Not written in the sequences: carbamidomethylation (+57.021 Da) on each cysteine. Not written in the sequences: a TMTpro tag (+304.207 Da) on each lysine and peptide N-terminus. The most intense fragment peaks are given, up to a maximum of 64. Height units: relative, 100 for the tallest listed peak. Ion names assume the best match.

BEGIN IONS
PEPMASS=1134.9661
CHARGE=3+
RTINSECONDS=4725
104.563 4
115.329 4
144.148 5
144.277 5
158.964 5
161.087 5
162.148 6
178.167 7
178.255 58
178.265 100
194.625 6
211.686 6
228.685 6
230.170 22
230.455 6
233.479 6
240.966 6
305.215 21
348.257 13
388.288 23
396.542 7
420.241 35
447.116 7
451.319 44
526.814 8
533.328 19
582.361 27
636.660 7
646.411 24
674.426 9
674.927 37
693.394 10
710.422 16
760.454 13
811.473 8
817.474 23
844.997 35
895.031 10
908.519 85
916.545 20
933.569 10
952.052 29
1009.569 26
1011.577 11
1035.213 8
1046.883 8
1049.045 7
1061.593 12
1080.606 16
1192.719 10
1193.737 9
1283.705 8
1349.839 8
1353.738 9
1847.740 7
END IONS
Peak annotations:
y5	908.519
y1	451.319
b7++	674.927
b1	420.241
b10++	844.997
b12++	952.052
y2	582.361
y6	1009.569
b3	646.411
b5	817.474
intact tag	305.215
b6	916.545
b2	533.328
y3	710.422
y7	1080.606
b4	760.454
y3-NH3	693.394
y10	1353.738
y4	811.473
Proposed sequence: DLLNGVKPQDVDFATTATPTQMK
How sure: almost certain
Alternatives: none
Modifications: only the fixed ones | Chemical formula: C132[13C]21H251N31[15N]6O46S | Calculated monoisotopic mass: 3401.8686 Da | Intensity explained: 53% | From protein: CCA tRNA nucleotidyltransferase 1, mitochondrial (Trnt1, Q8K1J6) | Order not fixed by the main ion series: P8-D10, V11-D12, A14-T16

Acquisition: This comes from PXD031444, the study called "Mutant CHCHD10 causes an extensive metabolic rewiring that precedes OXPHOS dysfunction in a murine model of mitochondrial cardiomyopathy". Source organism: Mus musculus. Enzymatic digestion was performed using trypsin. Spectra from Orbitrap Fusion Lumos, fragmentation method HCD.